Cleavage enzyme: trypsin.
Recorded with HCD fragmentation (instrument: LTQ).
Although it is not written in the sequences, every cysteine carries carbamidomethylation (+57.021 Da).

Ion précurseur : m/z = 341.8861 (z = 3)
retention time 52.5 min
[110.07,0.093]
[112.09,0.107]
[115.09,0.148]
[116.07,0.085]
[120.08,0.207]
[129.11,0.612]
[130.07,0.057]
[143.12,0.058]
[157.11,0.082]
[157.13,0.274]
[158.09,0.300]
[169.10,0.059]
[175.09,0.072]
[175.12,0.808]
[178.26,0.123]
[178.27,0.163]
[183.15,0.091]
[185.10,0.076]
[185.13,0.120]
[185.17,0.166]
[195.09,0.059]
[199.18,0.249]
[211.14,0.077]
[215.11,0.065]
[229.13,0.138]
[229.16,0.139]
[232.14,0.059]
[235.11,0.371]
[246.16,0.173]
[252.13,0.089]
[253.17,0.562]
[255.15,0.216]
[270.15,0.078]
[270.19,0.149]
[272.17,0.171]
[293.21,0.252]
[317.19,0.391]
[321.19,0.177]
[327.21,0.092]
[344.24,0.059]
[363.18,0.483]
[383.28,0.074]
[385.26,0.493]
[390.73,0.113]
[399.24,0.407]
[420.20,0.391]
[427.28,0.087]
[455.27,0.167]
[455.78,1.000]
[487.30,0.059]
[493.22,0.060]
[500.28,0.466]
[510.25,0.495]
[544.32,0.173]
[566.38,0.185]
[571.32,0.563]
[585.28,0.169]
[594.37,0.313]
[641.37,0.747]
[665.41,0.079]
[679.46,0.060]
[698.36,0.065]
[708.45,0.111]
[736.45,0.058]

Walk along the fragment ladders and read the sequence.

Neutral precursor mass: 1022.636 Da, from m/z 341.8861 at charge 3+.

The y series goes from the C-terminus, and its starting value is water plus a proton (19.018):
y1 175.12: +156.10 = R
y2 246.16: +71.04 = A
y3 317.19: +71.03 = A
y5 487.30: +170.11 = tentatively A + V, or G + L/I, order unknown
y6 544.32: +57.02 = G
y7 641.37: +97.05 = P
Interval from the last y ion to the full peptide (MH+): 382.27 = an unresolved gap

The b series goes from the N-terminus, and its starting value is a proton (1.007):
b(n) 383.28: +382.27 = an unresolved gap
b(n) 594.37: +211.09 = tentatively N + P, order unknown

Joining the ladders at b 594.37 and y 487.30: 57.02 = G
Joining the ladders at b 594.37 and y 317.19: 113.09 = L/I

These steps get as far as [382.27]PGGLAAR, leaving the gaps open. Any L could be I.

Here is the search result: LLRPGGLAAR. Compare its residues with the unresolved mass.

Gap 382.27 -> LLR (382.269)
Peptide mass: 1022.635 Da (calculated).

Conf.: near certain, 99%
Matched peaks: 175.12 y1, 246.16 y2, 317.19 y3, 487.30 y5, 544.32 y6, 641.37 y7, 321.19 y7²⁺, 399.24 y8²⁺, 455.78 y9²⁺, 383.28 b3, 594.37 b6, 157.11 y1-H2O, 158.09 y1-NH3, 229.13 y2-NH3, 390.73 y8-NH3²⁺, 199.18 a2, 566.38 a6, 112.09 imm(R-NH3)